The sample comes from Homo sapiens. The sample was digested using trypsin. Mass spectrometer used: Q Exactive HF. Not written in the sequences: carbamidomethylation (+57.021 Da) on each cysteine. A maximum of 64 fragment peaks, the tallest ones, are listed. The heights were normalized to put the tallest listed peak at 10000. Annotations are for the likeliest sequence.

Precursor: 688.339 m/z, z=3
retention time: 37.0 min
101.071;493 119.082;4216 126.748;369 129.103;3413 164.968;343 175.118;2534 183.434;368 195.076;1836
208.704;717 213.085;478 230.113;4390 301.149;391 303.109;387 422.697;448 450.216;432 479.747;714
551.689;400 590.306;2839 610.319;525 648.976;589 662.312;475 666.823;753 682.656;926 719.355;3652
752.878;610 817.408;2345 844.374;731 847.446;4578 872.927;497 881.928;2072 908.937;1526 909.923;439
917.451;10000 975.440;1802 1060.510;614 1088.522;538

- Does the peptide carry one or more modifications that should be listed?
  None.

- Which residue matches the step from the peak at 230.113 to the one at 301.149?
  The distance between the peaks is 71.036, which fits the residue mass of alanine (A), 71.037.

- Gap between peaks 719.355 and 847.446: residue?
  The peaks are 128.091 apart, matching lysine (K) with residue mass 128.095.

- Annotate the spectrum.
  {"175.118": "y1 +R", "590.306": "y5", "719.355": "y6 +E", "847.446": "y7 +K", "610.319": "y10++ +MIQ", "752.878": "y12++ +RE", "817.408": "y13++ +E", "881.928": "y14++ +E", "917.451": "y15++ +A", "230.113": "b2 +TQ", "301.149": "b3 +A", "844.374": "b7", "422.697": "b7++", "1088.522": "b9 +MI", "479.747": "y8-NH3++", "872.927": "y14-H2O++", "908.937": "y15-NH3++", "213.085": "b2-NH3", "1060.510": "a9", "682.656": "precursor-NH3+++", "303.109": "int. CAA", "101.071": "imm Q"}

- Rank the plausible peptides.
  TQAEEREMIQKECAAIR (0.99)

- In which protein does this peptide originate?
  AP-1 complex subunit gamma-1 (AP1G1, O43747), residues 19 to 35.

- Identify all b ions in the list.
  b2, b3, b7 and b9.